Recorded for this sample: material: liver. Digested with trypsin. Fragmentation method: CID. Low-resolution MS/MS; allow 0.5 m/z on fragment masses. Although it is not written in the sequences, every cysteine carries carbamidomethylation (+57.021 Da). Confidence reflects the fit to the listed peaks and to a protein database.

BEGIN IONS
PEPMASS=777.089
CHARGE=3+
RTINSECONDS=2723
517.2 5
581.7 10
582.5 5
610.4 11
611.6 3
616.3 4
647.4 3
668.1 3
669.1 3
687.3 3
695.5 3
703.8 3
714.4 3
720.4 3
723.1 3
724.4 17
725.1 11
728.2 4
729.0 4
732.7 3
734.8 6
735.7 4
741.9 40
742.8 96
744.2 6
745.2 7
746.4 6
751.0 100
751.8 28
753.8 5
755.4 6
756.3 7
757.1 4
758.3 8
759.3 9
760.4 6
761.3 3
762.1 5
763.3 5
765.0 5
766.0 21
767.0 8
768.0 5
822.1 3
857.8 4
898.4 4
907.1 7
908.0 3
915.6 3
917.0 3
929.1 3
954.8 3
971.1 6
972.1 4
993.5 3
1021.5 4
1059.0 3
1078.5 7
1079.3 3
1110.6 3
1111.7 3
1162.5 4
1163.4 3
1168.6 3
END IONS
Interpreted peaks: none made
Potential peptides: not identified